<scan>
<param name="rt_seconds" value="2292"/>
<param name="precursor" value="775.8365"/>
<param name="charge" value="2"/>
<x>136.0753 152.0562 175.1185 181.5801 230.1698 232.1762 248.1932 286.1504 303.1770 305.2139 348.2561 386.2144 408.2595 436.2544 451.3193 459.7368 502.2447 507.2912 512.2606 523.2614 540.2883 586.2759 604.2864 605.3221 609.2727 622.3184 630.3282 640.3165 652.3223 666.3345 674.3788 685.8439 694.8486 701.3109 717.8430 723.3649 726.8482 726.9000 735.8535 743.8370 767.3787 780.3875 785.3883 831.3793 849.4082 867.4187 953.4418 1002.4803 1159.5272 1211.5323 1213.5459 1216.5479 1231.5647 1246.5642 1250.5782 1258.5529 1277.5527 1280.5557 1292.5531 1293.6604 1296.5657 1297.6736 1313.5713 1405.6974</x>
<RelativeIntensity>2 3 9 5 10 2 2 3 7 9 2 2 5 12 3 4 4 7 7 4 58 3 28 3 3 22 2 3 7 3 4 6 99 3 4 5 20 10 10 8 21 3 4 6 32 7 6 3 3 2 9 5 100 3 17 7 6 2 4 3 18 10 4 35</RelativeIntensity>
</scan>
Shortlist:
1. [TMTpro]-MADTGS[Phospho]PGM[Oxidation]QR	0.99
Mods: a TMTpro tag on the N-terminus, phosphorylation on S6 and oxidation on M9
Calculated mass: 1549.6591 Da
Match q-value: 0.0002
From protein: Kinesin-like protein KIF1B (Kif1b, Q60575)
Protein positions: 1449-1459
Taxon: Mus musculus
Neutral mass: 1549.658 Da
Residues whose order the peaks leave open: P7-M9
Explained peaks: 175.1185 is y1, 286.1504 is y2-17, 303.1770 is y2, 305.2139 is cleaved tag, 386.2144 is y3-64, 408.2595 is a1, 436.2544 is b1, 507.2912 is b2, 540.2883 is y5-64, 604.2864 is y5, 622.3184 is b3, 723.3649 is b4, 726.8482 is p-98(2+), 743.8370 is p-64(2+), 780.3875 is b5, 831.3793 is y8-98, 849.4082 is b6-98

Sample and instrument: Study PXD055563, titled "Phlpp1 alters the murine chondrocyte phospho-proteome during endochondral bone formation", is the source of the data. Sampled organism(s): Mus musculus. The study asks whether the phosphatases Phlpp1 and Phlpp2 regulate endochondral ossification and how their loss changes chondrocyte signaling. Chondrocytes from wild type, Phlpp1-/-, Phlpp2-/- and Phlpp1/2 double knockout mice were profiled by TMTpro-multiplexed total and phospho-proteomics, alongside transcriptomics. Recorded for this sample: material: chondrocytes; extract: phosphopeptide enriched (Fe-NTA); fraction: 11. The enzyme used for digestion was trypsin. Mass spectrometer used: Orbitrap Fusion Lumos.